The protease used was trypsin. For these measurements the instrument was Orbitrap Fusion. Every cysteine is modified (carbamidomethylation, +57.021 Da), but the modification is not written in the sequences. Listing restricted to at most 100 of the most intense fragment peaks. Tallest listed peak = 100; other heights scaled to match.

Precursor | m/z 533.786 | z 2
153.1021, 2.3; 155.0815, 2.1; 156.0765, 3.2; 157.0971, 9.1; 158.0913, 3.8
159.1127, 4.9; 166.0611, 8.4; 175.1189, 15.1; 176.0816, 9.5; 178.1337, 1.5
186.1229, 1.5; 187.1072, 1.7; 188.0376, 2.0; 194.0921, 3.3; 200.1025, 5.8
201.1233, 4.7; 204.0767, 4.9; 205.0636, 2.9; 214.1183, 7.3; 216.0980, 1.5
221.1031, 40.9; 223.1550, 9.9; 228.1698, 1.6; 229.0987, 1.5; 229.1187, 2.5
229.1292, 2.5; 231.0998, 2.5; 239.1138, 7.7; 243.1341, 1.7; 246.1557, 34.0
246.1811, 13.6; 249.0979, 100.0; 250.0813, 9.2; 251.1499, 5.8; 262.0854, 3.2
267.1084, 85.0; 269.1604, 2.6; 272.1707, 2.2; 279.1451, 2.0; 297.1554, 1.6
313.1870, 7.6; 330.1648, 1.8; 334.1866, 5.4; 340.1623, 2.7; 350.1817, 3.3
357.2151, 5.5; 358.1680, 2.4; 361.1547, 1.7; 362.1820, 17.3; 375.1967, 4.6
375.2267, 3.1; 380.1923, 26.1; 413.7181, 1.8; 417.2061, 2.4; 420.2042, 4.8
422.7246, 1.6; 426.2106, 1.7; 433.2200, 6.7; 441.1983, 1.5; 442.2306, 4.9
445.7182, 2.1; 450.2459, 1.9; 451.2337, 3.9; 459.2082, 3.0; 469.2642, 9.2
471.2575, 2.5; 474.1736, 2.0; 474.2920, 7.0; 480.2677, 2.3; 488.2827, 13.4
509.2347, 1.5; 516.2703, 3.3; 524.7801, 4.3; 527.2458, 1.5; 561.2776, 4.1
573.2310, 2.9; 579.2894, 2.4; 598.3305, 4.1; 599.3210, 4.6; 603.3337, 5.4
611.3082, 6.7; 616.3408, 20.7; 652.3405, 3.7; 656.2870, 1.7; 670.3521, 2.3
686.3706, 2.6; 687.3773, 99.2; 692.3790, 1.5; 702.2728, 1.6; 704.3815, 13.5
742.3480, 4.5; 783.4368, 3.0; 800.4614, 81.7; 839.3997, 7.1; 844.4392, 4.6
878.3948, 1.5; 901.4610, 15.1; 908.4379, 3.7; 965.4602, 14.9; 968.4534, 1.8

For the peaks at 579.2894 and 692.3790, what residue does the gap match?
Measured gap 113.0896 versus residue mass 113.0841: a match to leucine or isoleucine (L/I).

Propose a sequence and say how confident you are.
EHIAQIEAR
Estimated confidence: 0.99

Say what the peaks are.
y1-NH3 158.09, y1 175.12, int AQ 200.10, int HI-CO 223.16, y2-NH3 229.13, a2 239.11, int IE 243.13, y2 246.16, b2-H2O 249.10, int HI 251.15, b2 267.11, int IAQ 313.19, y3-NH3 358.17, b3-H2O 362.18, y3 375.20, b3 380.19, b4-H2O 433.22, int AQIE 442.23, int HIAQ 450.25, b4 451.23, y8++ 469.26, y4-NH3 471.26, y4 488.28, prec-H2O++ 524.78, b5-H2O 561.28, b5 579.29, y5-H2O 598.33, y5 616.34, y6-NH3 670.35, y6 687.38, b6 692.38, y7-NH3 783.44, y7 800.46
Probably mixed in: VGGM(ox)TEVEVK/2 at m/z 532.77, with b2 157.10, b3 214.12, y2 246.18, b4 361.15, y4 474.29, y5 603.33, y6 704.38, y8 908.44, y9 965.46